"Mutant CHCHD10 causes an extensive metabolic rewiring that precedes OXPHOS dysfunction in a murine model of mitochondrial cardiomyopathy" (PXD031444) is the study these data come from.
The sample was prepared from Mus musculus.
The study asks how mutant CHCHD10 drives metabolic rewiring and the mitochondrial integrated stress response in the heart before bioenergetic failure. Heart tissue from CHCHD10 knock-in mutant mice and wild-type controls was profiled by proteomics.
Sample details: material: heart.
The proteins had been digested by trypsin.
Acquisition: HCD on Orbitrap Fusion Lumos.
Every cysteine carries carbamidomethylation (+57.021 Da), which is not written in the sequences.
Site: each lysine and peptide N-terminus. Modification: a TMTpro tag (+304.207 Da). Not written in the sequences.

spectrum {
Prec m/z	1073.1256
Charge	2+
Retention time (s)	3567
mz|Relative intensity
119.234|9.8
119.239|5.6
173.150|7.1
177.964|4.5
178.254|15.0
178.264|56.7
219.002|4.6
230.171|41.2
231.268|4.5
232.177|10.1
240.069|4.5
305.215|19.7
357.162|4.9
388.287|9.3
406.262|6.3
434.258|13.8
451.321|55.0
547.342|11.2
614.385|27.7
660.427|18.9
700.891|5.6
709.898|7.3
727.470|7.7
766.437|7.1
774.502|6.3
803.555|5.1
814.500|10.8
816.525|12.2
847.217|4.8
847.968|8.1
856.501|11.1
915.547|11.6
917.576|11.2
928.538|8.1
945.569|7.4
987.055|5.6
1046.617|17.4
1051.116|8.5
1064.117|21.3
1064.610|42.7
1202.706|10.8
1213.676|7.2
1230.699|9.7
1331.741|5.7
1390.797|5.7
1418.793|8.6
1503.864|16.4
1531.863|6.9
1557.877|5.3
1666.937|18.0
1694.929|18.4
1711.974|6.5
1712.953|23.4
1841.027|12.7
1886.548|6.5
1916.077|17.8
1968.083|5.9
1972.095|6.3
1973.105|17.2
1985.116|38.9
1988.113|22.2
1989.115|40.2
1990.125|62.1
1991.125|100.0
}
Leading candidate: ELIREEGVTSLYK
Est. probability: 99%
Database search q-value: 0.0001
Species: Mus musculus
Neutral mass: 2144.237 Da
Order not fixed by the main ion series: E6-V8
Annotation: y1 451.321, parent-NH3++ 1064.610, y2 614.385, parent-H2O++ 1064.117, tag ion 305.215, b3 660.427, b12 1694.929, a12 1666.937, a11 1503.864, b1 434.258, b4 816.525, y5 915.547, a5 917.576, b2 547.342, y12++ 856.501, y4 814.500, a8 1202.706, b8 1230.699, b10 1418.793, b5-NH3 928.538, b12++ 847.968, y3 727.470, b5 945.569, b10++ 709.898, b8-NH3 1213.676, b11++ 766.437, b11 1531.863, a1 406.262, b9 1331.741, b10-H2O++ 700.891